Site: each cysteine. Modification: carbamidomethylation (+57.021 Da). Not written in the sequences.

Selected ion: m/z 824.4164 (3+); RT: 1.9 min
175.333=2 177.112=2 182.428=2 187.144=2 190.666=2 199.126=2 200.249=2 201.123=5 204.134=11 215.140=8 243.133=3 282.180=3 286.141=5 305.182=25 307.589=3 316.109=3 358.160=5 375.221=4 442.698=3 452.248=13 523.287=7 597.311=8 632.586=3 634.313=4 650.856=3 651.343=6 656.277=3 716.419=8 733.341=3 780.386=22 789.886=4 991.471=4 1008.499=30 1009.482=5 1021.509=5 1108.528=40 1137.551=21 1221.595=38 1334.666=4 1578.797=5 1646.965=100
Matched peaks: none made
Candidate peptides: unidentified
Measured neutral mass: 2470.227 Da

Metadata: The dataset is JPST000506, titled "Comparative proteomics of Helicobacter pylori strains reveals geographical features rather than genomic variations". The study profiles the whole proteomes of 7 Helicobacter pylori strains by LC-MS/MS. It searches the data against a non-redundant tryptic peptide database built from 52 sequenced H. pylori genomes, so that strains without a sequenced genome can also be analysed. Strains are clustered by proteome profile and compared with genome-based clustering, and phosphorylation sites are identified. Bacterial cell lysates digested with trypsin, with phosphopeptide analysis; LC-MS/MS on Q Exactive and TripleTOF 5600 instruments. Sample conditions: organism: Helicobacter pylori. The protease here was trypsin.